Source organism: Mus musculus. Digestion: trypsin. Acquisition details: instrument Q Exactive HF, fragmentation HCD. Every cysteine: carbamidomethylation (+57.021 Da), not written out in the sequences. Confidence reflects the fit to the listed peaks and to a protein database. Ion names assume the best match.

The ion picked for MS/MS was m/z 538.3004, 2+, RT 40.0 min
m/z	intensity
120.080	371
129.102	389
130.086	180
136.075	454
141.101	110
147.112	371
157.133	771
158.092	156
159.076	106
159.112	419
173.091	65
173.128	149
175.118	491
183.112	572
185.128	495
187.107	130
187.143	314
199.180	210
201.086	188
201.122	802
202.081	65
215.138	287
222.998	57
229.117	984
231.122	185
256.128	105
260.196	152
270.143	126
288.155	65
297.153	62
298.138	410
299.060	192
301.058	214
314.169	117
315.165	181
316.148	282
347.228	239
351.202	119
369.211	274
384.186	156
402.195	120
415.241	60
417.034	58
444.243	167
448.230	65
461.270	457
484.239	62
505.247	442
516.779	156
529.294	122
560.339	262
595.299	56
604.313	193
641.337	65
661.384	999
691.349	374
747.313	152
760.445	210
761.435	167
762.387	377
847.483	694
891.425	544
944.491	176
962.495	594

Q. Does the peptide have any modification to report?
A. No modifications to list.

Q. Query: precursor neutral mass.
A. 1074.586 Da, found by subtracting 1.00728 from the m/z and multiplying the difference by 2.

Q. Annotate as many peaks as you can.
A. y1 +K 147.112 | y2 +L 260.196 | y3 +S 347.228 | y4 +N 461.270 | y5 +V 560.339 | y6 +T 661.384 | y8 +SV 847.483 | b2 +LD 229.117 | b3 +S 316.148 | y1-H2O 129.102 | y1-NH3 130.086 | y4-NH3 444.243 | y8-H2O(2+) 415.241 | b3-H2O 298.138 | a2 201.122 | a3 288.155 | precursor-H2O(2+) 529.294 | int(TVN-H2O) 297.153 | int(TVN) 315.165 | int(TVNS) 402.195

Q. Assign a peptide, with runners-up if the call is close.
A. LDSVTVNSLK
Estimated confidence: 99%
Competing matches: none close
Further peaks fit a co-eluting peptide: LAEASVGWSR/2 at m/z 538.28, with y1 175.118 | b2 185.128 | b3 314.169 | y3 448.230 | y4 505.247 | y5 604.313 | y6 691.349 | y7 762.387 | y8 891.425